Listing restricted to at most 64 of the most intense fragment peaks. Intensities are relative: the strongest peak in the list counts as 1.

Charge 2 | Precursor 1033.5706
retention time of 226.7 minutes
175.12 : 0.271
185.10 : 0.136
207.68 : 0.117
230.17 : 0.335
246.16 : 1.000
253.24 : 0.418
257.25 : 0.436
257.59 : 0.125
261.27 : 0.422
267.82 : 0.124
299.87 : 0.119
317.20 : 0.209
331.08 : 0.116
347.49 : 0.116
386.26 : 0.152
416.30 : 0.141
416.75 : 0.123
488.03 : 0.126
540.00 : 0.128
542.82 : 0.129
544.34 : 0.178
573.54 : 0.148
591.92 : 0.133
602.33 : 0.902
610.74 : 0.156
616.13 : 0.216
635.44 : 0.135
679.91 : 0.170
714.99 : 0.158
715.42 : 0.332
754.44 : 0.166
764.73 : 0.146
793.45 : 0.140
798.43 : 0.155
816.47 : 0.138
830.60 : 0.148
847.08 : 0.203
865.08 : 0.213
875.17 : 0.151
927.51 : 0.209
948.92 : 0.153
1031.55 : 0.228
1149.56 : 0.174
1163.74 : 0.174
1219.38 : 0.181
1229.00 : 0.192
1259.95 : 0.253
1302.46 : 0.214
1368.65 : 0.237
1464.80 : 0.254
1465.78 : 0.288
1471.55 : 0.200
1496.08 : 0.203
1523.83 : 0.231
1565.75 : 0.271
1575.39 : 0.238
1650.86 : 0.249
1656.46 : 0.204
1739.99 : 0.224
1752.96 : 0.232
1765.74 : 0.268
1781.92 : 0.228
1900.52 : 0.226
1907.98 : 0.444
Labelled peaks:
- 175.12: y1
- 230.17: whole tag
- 246.16: y2
- 317.20: b1
- 602.33: b4
- 715.42: b5
- 816.47: b6
- 927.51: b7-NH3
- 1031.55: b8
- 1464.80: y13
- 1650.86: y15
Top hit: [TMT6plex]-SVADITQSLFTLTVDAR - confident, 99%
Modifications: a TMT 6/10/11-plex tag on the N-terminus | Theoretical neutral mass: 2065.1258 Da | Mass error: +0.4 ppm | Matched intensity: 28% | Cleavages seen: 8 of 16 | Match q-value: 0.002 | Taxon: Mytilus galloprovincialis | Neutral mass: 2065.127 Da

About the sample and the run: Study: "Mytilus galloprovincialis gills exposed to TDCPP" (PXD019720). The sample was taken from Mytilus galloprovincialis. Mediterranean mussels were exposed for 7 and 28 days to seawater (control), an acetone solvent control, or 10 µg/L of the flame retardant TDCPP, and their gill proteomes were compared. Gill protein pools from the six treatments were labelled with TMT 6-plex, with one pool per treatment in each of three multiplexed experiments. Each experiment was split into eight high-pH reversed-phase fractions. Conditions of this sample: run type: fraction series; material: gills; mixed conditions: control, solvent control (acetone) and TDCPP 10 µg/L at 7 and 28 days; extract: high pH reversed-phase peptide fraction; fraction: fraction 7. The digesting enzyme was trypsin. MS/MS acquired on LTQ Orbitrap Elite.